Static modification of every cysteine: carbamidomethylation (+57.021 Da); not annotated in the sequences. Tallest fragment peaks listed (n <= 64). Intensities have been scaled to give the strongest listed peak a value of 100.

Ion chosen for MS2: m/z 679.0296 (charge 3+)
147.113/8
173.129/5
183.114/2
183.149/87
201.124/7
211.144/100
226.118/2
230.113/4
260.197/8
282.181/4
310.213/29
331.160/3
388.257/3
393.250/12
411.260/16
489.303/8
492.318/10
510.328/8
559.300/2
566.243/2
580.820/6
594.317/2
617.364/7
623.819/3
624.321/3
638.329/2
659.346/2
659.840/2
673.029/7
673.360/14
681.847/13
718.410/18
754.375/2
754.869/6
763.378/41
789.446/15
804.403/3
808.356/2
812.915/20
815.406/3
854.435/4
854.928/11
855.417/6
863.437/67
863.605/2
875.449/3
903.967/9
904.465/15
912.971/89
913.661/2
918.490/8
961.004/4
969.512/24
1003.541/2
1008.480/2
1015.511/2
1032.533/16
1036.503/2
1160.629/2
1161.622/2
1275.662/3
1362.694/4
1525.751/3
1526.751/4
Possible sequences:
  PLVTVYSDKNEATQTQIK	0.99
Modifications: none
Monoisotopic mass: 2034.0633 Da
Precursor error: +1.8 ppm
Intensity explained: 96%
Bonds covered: 17 of 17
Observed mass: 2034.067 Da
Peak labels: b2 = 211.14; y16 2+ = 912.97; a2 = 183.15; y15 2+ = 863.44; y13 2+ = 763.38; b3 = 310.21; y17 2+ = 969.51; y14 2+ = 812.92; y6 = 718.41; y9 = 1032.53; b4 = 411.26; y7 = 789.45; y16-NH3 2+ = 904.47; prec-H2O 3+ isotope = 673.36; y12 2+ = 681.85; b4-H2O = 393.25; y15-NH3 2+ = 854.93; b5-H2O = 492.32; y16-H2O 2+ = 903.97; y2 = 260.20; y8 = 918.49; b5 = 510.33; y1 = 147.11; y4 = 489.30; prec-H2O 3+ = 673.03; internal-VT = 201.12; y5 = 617.36; y10 2+ = 580.82; y13-NH3 2+ = 754.87; internal-VT-CO = 173.13; y12 = 1362.69; y15-H2O 2+ = 854.44; y17-NH3 2+ = 961.00; internal-TQ = 230.11; y13 isotope = 1526.75; b11 2+ isotope = 624.32; b11 2+ = 623.82; b8 = 875.45; y3 = 388.26; internal-SDK = 331.16; y13 = 1525.75; b15-H2O 2+ = 815.41; y11 = 1275.66; y14-NH3 2+ = 804.40; y13-H2O 2+ = 754.38; y10 = 1160.63; b10 2+ = 559.30; b9 = 1003.54; y11 2+ = 638.33; internal-VT-H2O = 183.11; y9-NH3 = 1015.51

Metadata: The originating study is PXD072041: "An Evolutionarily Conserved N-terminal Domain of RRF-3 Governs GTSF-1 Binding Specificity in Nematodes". Organisms in this study: Caenorhabditis briggsae and Pristionchus pacificus. Conditions of this sample: material: whole animals (gravid adults); genotype: wild type; treatment: IgG control (rabbit IgG); time: adult; extract: immunoprecipitation. Proteolysis was carried out with trypsin. Spectra were recorded on Q Exactive Plus using HCD fragmentation.